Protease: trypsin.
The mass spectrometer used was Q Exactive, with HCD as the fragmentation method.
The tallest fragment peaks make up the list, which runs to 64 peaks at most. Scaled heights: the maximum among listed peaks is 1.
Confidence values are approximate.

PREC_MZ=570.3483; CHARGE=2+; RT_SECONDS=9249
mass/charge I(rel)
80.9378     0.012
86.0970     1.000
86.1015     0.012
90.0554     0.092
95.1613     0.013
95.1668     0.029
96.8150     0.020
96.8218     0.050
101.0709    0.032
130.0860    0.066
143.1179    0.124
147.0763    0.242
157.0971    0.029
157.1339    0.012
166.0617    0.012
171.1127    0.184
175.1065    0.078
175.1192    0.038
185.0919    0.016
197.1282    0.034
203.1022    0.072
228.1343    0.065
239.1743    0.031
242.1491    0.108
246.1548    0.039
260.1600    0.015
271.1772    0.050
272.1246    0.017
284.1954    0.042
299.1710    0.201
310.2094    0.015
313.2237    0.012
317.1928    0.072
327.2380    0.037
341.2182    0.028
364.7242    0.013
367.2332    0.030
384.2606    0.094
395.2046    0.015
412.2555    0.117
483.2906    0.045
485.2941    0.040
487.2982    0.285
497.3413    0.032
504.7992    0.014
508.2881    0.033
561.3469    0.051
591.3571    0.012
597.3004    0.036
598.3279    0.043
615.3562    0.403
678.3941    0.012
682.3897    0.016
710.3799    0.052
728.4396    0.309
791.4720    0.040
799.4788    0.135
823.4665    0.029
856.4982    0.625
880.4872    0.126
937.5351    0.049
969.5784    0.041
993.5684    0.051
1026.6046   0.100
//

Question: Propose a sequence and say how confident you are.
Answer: IGIGAIQGLAAR, 99%

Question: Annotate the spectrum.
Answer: y1 at 175.1192; y2 at 246.1548; y3 at 317.1928; y5 at 487.2982; y6 at 615.3562; y7 at 728.4396; y7^2 at 364.7242; y8 at 799.4788; y9 at 856.4982; y10 at 969.5784; y10^2 at 485.2941; y11 at 1026.6046; b2 at 171.1127; b3 at 284.1954; b4 at 341.2182; b5 at 412.2555; y6-17 at 598.3279; a2 at 143.1179; a4 at 313.2237; a5 at 384.2606; p-18^2 at 561.3469; int. GIG at 228.1343; int. IQ at 242.1491; int. IQG at 299.1710; Imm-L/I at 86.0970; Imm-Q at 101.0709

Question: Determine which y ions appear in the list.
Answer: y1, y2, y3, y5, y6, y7, y8, y9, y10 and y11.